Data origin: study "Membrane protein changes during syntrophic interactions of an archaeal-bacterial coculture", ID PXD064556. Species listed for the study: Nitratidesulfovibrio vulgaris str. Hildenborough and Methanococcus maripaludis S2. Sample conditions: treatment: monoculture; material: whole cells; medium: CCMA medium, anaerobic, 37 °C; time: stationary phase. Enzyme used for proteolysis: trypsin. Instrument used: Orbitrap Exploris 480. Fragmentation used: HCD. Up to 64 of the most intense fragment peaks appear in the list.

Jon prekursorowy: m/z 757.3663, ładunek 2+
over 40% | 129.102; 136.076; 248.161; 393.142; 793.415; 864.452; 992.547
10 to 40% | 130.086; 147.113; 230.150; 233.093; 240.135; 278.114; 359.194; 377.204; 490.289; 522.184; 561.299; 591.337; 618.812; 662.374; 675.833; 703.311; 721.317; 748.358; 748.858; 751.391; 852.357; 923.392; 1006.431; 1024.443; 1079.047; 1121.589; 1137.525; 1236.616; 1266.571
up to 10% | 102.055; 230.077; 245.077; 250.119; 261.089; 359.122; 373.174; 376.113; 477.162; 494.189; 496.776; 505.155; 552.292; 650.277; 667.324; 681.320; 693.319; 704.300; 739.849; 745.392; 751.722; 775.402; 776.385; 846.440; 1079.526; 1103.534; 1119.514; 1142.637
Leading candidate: YNDEKAMATIETK (confidence 99%)
PTMs: none
Elemental formula: C64H104N16O24S
Calculated monoisotopic mass: 1512.7130 Da
Error: +3.3 ppm
Share of listed intensity explained: 91%
Backbone bonds with an ion: 12 of 12
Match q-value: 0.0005
Protein match: Small ribosomal subunit protein eS24 (rps24e, P61193)
Taxon: Methanococcus maripaludis
Precursor neutral mass: 1512.718 Da
Specificity: one end was not made by the enzyme
Fragment matches: imm(E) = 102.055 | y1-H2O = 129.102 | y1-NH3 = 130.086 | imm(Y) = 136.076 | y1 = 147.113 | int ND = 230.077 | y2-H2O = 230.150 | int DE = 245.077 | y2 = 248.161 | a2 = 250.119 | b2-NH3 = 261.089 | b2 = 278.114 | int NDE = 359.122 | y3-H2O = 359.194 | int DEK = 373.174 | b3-NH3 = 376.113 | y3 = 377.204 | b3 = 393.142 | y4 = 490.289 | a4 = 494.189 | y9 2+ = 496.776 | b4-NH3 = 505.155 | b4 = 522.184 | y10-H2O 2+ = 552.292 | y10 2+ = 561.299 | y5 = 591.337 | y11 2+ = 618.812 | b5 = 650.277 | y6 = 662.374 | y12-NH3 2+ = 667.324 | y12 2+ = 675.833 | a6 = 693.319 | b6-H2O = 703.311 | b6 = 721.317 | precursor-H2O 2+ = 748.358 | precursor-NH3 2+ = 748.858 | y7-H2O = 775.402 | y7-NH3 = 776.385 | y7 = 793.415 | y8-H2O = 846.440 | b7 = 852.357 | y8 = 864.452 | b8 = 923.392 | y9 = 992.547 | b9-H2O = 1006.431 | b9 = 1024.443 | b10-H2O = 1119.514 | y10 = 1121.589 | b10 = 1137.525 | y11 = 1236.616 | b11 = 1266.571